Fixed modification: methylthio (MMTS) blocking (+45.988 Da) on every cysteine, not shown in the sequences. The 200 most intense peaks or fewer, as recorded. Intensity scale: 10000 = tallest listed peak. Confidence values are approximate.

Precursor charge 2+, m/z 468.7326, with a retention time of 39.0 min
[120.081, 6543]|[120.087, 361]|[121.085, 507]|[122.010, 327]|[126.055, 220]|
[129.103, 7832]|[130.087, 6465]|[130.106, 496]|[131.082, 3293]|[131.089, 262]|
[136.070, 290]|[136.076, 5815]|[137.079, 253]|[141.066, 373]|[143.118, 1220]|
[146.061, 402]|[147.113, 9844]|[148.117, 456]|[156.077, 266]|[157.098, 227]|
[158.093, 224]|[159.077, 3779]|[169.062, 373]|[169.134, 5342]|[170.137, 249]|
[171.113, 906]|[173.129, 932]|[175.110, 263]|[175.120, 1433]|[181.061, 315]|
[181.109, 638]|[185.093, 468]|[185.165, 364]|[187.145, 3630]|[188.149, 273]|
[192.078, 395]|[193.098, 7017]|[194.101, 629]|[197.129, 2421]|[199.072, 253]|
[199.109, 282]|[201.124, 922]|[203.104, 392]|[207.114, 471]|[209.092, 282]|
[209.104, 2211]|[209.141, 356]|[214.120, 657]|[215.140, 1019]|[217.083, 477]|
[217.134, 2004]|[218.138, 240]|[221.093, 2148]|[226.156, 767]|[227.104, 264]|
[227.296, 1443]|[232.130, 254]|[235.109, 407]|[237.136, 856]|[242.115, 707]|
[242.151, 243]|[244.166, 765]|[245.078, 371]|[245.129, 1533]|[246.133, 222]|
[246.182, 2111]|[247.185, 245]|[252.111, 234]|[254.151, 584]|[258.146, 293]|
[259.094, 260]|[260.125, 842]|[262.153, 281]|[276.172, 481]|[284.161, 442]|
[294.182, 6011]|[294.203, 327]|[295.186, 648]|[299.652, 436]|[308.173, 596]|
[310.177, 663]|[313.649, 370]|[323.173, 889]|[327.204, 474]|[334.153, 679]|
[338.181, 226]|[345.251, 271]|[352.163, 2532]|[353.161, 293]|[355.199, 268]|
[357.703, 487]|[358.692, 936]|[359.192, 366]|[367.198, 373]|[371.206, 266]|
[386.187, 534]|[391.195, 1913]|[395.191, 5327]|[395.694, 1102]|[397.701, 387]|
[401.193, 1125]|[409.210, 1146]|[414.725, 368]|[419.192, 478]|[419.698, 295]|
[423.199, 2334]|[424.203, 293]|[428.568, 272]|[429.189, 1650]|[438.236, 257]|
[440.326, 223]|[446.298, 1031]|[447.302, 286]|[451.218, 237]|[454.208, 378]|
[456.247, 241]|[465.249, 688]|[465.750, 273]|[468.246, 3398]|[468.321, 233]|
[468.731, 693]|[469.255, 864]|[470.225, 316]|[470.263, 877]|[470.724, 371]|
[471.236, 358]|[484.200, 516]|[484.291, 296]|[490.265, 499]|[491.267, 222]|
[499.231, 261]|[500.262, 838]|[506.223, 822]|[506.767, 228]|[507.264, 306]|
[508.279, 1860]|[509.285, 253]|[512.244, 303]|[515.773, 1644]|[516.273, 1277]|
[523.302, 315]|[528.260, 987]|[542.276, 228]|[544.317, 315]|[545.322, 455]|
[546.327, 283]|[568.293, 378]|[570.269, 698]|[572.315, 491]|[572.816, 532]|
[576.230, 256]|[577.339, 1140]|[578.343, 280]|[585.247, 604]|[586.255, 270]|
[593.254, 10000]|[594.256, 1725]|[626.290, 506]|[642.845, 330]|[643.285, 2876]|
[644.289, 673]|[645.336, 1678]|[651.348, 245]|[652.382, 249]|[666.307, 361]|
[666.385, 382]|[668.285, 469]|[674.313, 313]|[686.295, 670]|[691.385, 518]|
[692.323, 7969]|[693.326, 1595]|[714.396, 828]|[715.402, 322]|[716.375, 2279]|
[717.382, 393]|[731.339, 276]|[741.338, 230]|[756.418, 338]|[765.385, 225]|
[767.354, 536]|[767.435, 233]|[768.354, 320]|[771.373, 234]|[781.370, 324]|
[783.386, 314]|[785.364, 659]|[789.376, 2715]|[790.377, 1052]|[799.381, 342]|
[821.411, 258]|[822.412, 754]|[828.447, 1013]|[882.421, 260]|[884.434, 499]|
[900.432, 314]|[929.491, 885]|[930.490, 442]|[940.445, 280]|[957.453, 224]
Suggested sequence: GYAHVDFK
Posterior probability: 99%
Alternative assignments: none
Error: +0.6 ppm
Intensity explained: 40%
Bond coverage: 6 of 7
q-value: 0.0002
Precursor neutral mass: 935.451 Da
Order not shown by the fragments: G1-Y2
What each peak is: [(120.081, "imm. F"), (121.085, "imm. F isotope"), (129.103, "y1-H2O"), (130.087, "y1-NH3"), (130.106, "y1-H2O isotope"), (131.089, "y1-NH3 isotope"), (136.076, "imm. Y"), (137.079, "imm. Y isotope"), (147.113, "y1"), (148.117, "y1 isotope"), (193.098, "a2"), (194.101, "a2 isotope"), (221.093, "b2"), (276.172, "y2-H2O"), (294.182, "y2"), (295.186, "y2 isotope"), (308.173, "internal AHV"), (323.173, "y5²⁺"), (352.163, "internal HVD"), (358.692, "y6²⁺"), (359.192, "y6²⁺ isotope"), (391.195, "y3-H2O"), (401.193, "a4"), (409.210, "y3"), (423.199, "internal AHVD"), (424.203, "internal AHVD isotope"), (429.189, "b4"), (468.731, "prec²⁺"), (471.236, "internal YAHV"), (490.265, "y4-H2O"), (491.267, "y4-H2O isotope"), (499.231, "internal HVDF"), (500.262, "a5"), (508.279, "y4"), (509.285, "y4 isotope"), (528.260, "b5"), (643.285, "b6"), (644.289, "b6 isotope"), (645.336, "y5"), (716.375, "y6"), (717.382, "y6 isotope")]

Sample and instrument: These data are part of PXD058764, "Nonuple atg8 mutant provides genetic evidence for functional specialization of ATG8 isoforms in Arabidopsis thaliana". Source species: Arabidopsis thaliana. The sample: strain: Col-0; material: seedlings, 7-day-old; extract: streptavidin pull-down of biotinylated proteins, on-bead trypsin digest. Digestion was done with trypsin. MS instrument: Orbitrap Exploris 480 | fragmentation: HCD.